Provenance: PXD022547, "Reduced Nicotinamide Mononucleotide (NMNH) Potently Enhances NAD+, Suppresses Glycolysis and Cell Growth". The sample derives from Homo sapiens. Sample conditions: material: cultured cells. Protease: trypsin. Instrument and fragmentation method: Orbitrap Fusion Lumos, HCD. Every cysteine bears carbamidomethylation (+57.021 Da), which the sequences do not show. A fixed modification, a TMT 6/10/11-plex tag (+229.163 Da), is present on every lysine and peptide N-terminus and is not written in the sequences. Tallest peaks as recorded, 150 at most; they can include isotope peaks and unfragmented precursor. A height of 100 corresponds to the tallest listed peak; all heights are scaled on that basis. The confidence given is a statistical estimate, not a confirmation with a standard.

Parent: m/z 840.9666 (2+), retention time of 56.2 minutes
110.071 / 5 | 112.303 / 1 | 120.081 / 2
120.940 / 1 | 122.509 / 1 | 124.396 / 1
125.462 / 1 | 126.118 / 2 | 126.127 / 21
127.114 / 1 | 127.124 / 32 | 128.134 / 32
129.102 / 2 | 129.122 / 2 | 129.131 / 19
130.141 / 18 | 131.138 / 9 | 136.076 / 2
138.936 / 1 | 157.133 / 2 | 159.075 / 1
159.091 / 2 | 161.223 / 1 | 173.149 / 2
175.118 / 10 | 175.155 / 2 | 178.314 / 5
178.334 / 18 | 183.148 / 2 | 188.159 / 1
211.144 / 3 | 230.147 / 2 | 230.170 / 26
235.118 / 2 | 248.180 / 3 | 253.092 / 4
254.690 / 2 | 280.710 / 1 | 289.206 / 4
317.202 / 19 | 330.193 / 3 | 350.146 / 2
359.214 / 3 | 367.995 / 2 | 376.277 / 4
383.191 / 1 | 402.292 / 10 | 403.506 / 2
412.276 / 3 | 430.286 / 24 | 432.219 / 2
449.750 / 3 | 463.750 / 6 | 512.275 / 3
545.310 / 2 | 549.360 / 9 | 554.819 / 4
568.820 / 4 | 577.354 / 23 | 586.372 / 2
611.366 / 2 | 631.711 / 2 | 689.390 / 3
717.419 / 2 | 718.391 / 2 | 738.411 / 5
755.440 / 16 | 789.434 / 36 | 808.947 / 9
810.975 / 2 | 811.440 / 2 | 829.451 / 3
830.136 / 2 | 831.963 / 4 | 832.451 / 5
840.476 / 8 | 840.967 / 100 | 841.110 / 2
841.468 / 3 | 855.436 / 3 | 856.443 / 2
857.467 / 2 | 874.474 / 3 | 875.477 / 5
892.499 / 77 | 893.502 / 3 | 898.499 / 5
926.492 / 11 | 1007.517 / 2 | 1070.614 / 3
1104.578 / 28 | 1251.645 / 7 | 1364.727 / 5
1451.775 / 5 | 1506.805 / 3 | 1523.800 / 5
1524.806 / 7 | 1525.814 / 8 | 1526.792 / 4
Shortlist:
1. SLFPDHPLLQER, 99%
Molecular formula: C74[13C]4H122N19[15N]O21; Calculated mass: 1679.9198 Da; Intensity explained: 79%; Bonds covered: 11 of 11; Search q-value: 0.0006; From protein: 6-phosphogluconolactonase (PGLS, O95336); Location: 157-168; Cleavage: one end was not made by the enzyme; Stretches of unproven order: none
Identified fragments:
ion	m/z
immonium H	110.071
immonium F	120.081
reporter ion	126.118
reporter ion	126.127
reporter ion	127.124
reporter ion	128.134
reporter ion	129.131
reporter ion	130.141
reporter ion	131.138
y1	175.118
int PL-CO	183.148
int PL	211.144
whole tag	230.170
int HP	235.118
int DH	253.092
a1	289.206
b1	317.202
int PDH	350.146
a2	402.292
b2-H2O	412.276
b2	430.286
y3	432.219
b6²⁺	463.750
b7²⁺	512.275
a3	549.360
b8²⁺	568.820
b3	577.354
b10²⁺	689.390
y6-NH3	738.411
y6	755.440
b5	789.434
parent-H2O²⁺	831.963
parent-NH3²⁺	832.451
parent²⁺	840.967
parent²⁺ iso1	841.468
y7-NH3	875.477
y7	892.499
y7 iso1	893.502
a6	898.499
b6	926.492
y8	1007.517
y9	1104.578
y10	1251.645
y11	1364.727
b11	1506.805